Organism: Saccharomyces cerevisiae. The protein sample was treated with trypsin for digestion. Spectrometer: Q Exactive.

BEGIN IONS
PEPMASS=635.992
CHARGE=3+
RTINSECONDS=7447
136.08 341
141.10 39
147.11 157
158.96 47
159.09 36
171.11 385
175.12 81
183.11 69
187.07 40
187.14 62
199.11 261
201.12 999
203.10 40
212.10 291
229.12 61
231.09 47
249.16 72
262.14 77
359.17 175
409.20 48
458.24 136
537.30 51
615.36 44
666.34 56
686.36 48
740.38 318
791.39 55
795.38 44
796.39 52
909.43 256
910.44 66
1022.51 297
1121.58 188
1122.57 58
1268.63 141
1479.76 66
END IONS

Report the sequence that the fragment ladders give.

The neutral mass of the precursor (m/z 635.992, 3+) is 1904.954 Da.

y series from the C-terminal end, starting value H2O + H+ (19.018):
y1 147.11: +128.09 = K
y2 262.14: +115.03 = D
y3 409.20: +147.06 = F
y4 537.30: +128.10 = K
y5 666.34: +129.04 = E
y6 795.38: +129.04 = E
y7 909.43: +114.05 = N
y8 1022.51: +113.08 = L/I
y9 1121.58: +99.07 = V
y10 1268.63: +147.05 = F
Going from the last y ion to the whole peptide (MH+): 637.33 = residues left unassigned

Reading, N- to C-terminus: [637.33]FVLNEEKFDK (unresolved stretches are given as masses). L stands for leucine or isoleucine, which have the same mass.

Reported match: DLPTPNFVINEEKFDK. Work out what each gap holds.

637.33 Da is DLPTPN, whose residues add up to 637.307.
Whole peptide: calculated 1904.952 Da, measured 1904.954.

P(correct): 0.99
Fragment matches: y1 (147.11), y2 (262.14), y3 (409.20), y4 (537.30), y5 (666.34), y6 (795.38), y7 (909.43), y8 (1022.51), y9 (1121.58), y10 (1268.63), y12 (1479.76), y12(2+) (740.38), b2 (229.12), a2 (201.12), int. PT-CO (171.11), int. PT (199.11), int. PN (212.10), int. PNF (359.17), int. PNFV (458.24)